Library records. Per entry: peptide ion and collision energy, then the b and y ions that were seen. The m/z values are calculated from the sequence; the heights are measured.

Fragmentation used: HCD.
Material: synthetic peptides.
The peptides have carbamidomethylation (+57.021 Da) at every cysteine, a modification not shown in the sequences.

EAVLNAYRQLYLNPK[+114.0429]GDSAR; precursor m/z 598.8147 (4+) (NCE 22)
201.087 80 b2
282.147 120 y7³⁺
300.155 40 b3
333.188 20 y3
412.211 10 y10³⁺
422.717 470 y7²⁺
448.215 20 y4
479.739 130 y8²⁺
505.237 190 y5
523.275 20 b9²⁺
536.281 90 y9²⁺
544.625 90 y13³⁺
579.817 30 b10²⁺
598.320 30 b6
598.980 270 y14³⁺
617.812 290 y10²⁺
622.659 480 y15³⁺
660.673 999 y16³⁺
661.349 559 b11²⁺
674.354 60 y11²⁺
687.357 20 b17³⁺
698.368 629 y17³⁺
731.391 230 y18³⁺
738.384 40 y12²⁺
747.374 20 y6
755.070 20 y19³⁺
844.427 100 y7
958.470 20 y8

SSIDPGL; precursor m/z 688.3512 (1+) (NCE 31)
175.071 80 b2
189.123 40 y2
286.176 999 y3
288.155 20 b3
401.203 150 y4
403.182 80 b4
500.235 20 b5
557.257 20 b6

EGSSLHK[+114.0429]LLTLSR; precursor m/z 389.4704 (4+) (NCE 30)
175.119 380 y1
188.121 20 y3²⁺
238.645 20 y4²⁺
262.151 999 y2
295.187 20 y5²⁺
375.235 859 y3
476.283 959 y4
541.327 70 y8²⁺
589.367 210 y5
641.385 10 y10²⁺
702.451 100 y6

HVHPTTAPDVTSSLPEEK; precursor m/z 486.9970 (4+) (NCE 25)
147.113 20 y1
251.629 40 y4²⁺
276.155 80 y2
286.651 20 b5²⁺
308.171 10 y5²⁺
337.174 30 b6²⁺
372.693 100 b7²⁺
374.194 40 b3
386.196 130 b11³⁺
395.203 40 y7²⁺
445.727 10 y8²⁺
478.733 999 b9²⁺
502.251 599 y4
514.263 170 b15³⁺
528.267 370 b10²⁺
570.284 70 y16³⁺
578.791 90 b11²⁺
615.335 110 y5
702.367 210 y6
744.379 150 b7
789.399 400 y7
890.447 130 y8
956.458 130 b9
1055.527 20 b10

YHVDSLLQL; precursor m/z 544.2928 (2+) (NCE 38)
132.102 350 y1
260.160 110 y2
301.130 999 b2
400.198 430 b3
515.225 290 b4
602.257 450 b5
715.341 719 b6
828.425 130 b7
956.484 20 b8

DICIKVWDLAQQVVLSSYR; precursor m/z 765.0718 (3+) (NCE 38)
175.119 220 y1
229.118 160 b2
338.182 100 y2
389.149 410 b3
425.214 150 y3
458.241 30 b7²⁺
502.233 110 b4
512.246 450 y4
515.755 40 b8²⁺
572.297 40 b9²⁺
625.330 589 y5
630.328 30 b5
724.399 999 y6
729.396 180 b6
735.874 10 b12²⁺
823.467 539 y7
915.476 100 b7
951.526 340 y8
1030.503 220 b8
1079.584 140 y9
1143.587 40 b9
1150.621 40 y10
1214.624 40 b10

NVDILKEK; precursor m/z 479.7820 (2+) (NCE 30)
147.113 50 y1
214.119 250 b2
276.155 80 y2
329.146 110 b3
342.208 60 b6²⁺
373.226 30 y6²⁺
404.250 140 y3
422.761 90 y7²⁺
442.230 30 b4
517.334 180 y4
630.419 190 y5
745.445 999 y6
812.451 20 b7
844.514 60 y7

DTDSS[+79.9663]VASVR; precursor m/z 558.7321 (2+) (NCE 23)
175.119 340 y1
217.082 340 b2
274.187 210 y2
332.109 100 b3
361.219 539 y3
432.257 999 y4
450.695 140 y8²⁺
501.219 300 y9²⁺
531.325 290 y5
685.208 110 b6
756.245 70 b7
785.355 190 y7
900.382 400 y8

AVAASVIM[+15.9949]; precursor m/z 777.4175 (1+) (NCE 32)
166.053 549 y1
171.113 200 b2
242.150 460 b3
279.137 999 y2
313.187 280 b4
378.206 100 y3
400.219 350 b5
465.238 90 y4
499.287 170 b6
536.275 40 y5
607.312 20 y6
612.372 30 b7

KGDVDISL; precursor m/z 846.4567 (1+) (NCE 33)
186.124 30 b2
219.134 50 y2
301.151 280 b3
400.219 390 b4
515.246 999 b5
628.330 639 b6
715.362 210 b7

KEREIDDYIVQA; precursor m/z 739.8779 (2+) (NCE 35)
218.114 549 y2
317.182 210 y3
386.203 50 b6²⁺
414.246 50 b3
443.717 450 b7²⁺
525.249 999 b8²⁺
543.289 60 b4
581.791 509 b9²⁺
631.325 90 b10²⁺
656.373 80 b5
695.354 30 b11²⁺
771.400 370 b6
886.427 799 b7
1049.490 779 b8
1162.574 470 b9
1261.642 230 b10

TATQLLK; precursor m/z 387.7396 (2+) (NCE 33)
147.113 978 y1
173.092 680 b2
260.197 446 y2
373.281 446 y3
402.198 42 b4
501.340 191 y4
515.282 21 b5
602.387 999 y5
673.424 383 y6

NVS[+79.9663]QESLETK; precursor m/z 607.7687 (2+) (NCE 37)
147.113 380 y1
214.119 230 b2
248.160 999 y2
377.203 240 y3
490.287 210 y4
577.319 599 y5
706.362 400 y6
834.420 180 y7
1001.419 90 y8